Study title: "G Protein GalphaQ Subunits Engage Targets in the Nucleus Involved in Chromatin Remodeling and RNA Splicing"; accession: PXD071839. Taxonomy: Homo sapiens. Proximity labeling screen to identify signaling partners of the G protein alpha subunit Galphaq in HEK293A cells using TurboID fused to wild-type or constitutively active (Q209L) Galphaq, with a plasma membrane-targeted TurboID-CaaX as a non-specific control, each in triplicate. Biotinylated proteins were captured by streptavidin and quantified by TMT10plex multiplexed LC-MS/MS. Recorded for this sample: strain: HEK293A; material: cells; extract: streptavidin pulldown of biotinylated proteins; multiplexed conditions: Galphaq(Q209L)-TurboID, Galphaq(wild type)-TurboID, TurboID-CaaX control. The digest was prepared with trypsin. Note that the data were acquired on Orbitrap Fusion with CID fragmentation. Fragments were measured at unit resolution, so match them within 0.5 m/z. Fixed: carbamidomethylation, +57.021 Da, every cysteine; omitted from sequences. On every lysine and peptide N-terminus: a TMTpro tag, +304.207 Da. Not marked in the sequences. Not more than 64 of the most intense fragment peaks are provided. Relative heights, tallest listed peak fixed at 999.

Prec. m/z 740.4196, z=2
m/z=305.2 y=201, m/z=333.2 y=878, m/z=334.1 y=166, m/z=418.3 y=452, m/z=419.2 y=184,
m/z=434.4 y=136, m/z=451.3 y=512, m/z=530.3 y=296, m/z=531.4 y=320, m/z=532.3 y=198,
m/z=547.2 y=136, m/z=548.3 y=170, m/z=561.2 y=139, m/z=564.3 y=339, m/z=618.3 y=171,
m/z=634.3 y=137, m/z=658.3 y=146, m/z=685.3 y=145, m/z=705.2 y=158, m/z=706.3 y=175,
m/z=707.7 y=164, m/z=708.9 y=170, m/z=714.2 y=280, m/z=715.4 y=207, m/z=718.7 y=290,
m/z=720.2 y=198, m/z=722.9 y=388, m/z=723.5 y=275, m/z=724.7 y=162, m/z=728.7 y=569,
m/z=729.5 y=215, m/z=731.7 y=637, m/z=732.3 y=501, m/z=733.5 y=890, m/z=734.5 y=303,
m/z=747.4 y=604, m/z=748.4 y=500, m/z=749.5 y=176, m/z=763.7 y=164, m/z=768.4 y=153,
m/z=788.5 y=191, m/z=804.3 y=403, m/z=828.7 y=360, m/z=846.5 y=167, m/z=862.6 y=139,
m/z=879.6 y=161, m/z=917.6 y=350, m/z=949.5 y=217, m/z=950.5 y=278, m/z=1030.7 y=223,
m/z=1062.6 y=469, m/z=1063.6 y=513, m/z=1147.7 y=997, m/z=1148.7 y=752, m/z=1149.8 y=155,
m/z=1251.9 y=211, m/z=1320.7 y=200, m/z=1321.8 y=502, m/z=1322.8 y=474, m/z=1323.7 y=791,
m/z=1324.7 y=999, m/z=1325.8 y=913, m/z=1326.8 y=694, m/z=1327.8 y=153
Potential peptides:
1. LLSDLSVDSAR (prob. 99%)
Molecular formula: C57[13C]7H111N15[15N]2O22; Matched intensity: 33%; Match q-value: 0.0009; Species: Homo sapiens; Neutral mass: 1478.825 Da; Order not shown by the fragments: V7-D8, S9-R11
Fragment matches: 333.2 y3+; 547.2 y5+; 634.3 y6+; 747.4 y7+; 862.6 y8+; 949.5 y9+; 1062.6 y10+; 418.3 b1+; 531.4 b2+; 733.5 b4+; 846.5 b5+; 1147.7 b8+; 530.3 y5-NH3+; 731.7 p-H2O++; 734.5 b4+ iso1; 1148.7 b8+ iso1